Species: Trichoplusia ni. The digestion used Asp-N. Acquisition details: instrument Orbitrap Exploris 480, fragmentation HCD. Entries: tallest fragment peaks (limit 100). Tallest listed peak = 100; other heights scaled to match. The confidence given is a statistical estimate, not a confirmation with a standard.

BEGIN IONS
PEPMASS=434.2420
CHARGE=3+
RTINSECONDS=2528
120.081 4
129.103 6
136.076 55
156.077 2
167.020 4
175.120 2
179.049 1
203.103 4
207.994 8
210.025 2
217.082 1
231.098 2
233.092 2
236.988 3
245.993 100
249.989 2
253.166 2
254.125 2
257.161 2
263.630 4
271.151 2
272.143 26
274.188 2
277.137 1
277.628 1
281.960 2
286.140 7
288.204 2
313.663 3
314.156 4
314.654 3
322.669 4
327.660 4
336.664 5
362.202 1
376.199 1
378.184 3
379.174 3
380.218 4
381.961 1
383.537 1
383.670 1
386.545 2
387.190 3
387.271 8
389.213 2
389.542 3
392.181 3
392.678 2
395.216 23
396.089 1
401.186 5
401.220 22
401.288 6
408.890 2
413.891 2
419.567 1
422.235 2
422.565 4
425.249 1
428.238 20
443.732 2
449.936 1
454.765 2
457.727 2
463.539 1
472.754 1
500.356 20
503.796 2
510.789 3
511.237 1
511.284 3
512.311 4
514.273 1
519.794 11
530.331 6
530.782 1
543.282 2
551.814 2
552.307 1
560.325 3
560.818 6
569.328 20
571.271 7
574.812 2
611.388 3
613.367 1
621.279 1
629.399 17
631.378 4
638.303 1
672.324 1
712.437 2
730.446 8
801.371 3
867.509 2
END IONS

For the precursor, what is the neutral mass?
In daltons, 1299.704, from (m/z − 1.00728) × 3.

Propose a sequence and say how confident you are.
YNRHTEILRV [0.99]

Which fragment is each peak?
274.188,y2
387.271,y3
500.356,y4
629.399,y5
730.446,y6
867.509,y7
512.311,y8²⁺
569.328,y9²⁺
571.271,b4
286.140,b4²⁺
672.324,b5
336.664,b5²⁺
801.371,b6
401.186,b6²⁺
457.727,b7²⁺
514.273,b8²⁺
257.161,y2-NH3
611.388,y5-H2O
712.437,y6-H2O
425.249,y7-H2O²⁺
503.796,y8-NH3²⁺
560.325,y9-H2O²⁺
560.818,y9-NH3²⁺
277.137,b4-H2O²⁺
277.628,b4-NH3²⁺
327.660,b5-H2O²⁺
392.181,b6-H2O²⁺
392.678,b6-NH3²⁺
543.282,a4
428.238,precursor-H2O³⁺
395.216,int RHT
136.076,imm(Y)

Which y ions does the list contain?
y2, y3, y4, y5, y6, y7, y8 and y9.

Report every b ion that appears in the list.
b4, b5, b6, b7 and b8.

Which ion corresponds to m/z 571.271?
Peak at m/z 571.271, assigned b4: the first 4 residues (YNRH), charge 1+.

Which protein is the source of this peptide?
DDB1- and CUL4-associated factor 7 (LOC113497522, A0A7E5VX35), residues 347 to 356.